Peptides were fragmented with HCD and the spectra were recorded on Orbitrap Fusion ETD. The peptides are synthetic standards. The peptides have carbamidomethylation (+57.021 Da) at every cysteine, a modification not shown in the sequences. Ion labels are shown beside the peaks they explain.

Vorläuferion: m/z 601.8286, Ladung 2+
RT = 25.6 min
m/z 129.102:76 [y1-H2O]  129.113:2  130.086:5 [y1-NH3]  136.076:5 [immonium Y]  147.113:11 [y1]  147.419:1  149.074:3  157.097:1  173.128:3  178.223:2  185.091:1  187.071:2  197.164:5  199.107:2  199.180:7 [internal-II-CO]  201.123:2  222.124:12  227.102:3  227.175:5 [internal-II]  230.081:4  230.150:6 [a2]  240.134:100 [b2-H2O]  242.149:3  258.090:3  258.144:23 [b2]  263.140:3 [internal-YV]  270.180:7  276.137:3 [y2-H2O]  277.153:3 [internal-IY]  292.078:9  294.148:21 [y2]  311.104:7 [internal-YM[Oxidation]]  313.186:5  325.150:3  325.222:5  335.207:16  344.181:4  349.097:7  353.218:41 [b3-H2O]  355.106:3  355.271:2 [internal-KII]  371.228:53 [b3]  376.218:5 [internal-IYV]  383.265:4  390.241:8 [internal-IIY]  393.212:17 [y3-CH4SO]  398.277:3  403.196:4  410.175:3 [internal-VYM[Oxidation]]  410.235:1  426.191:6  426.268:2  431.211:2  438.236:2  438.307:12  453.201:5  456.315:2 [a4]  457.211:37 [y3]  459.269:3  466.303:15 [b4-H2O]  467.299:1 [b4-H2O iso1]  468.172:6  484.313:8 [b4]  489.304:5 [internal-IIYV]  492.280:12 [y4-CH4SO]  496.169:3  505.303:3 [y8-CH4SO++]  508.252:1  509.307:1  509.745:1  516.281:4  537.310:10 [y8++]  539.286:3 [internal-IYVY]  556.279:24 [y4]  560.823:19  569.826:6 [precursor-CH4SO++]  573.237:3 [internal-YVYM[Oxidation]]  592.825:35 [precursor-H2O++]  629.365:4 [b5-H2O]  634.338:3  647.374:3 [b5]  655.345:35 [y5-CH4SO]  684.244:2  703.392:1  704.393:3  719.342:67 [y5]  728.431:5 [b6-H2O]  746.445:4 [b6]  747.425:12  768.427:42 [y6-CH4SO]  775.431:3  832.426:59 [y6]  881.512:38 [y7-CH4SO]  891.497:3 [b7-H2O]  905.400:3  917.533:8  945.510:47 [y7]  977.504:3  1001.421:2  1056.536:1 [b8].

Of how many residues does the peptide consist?
Its length is 9 residues.

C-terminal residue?
Lysine (K)

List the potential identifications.
- EKIIYVYM[Oxidation]K 99%

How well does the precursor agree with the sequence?
Calculated m/z: 601.8281; error: +0.8 ppm.

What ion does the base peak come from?
m/z 240.134 = b2-H2O; the first 2 residues (EK), charge 1+ after loss of water.

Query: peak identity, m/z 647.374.
m/z 647.374 is identified as b5, representing the first 5 residues (EKIIY), charge 1+.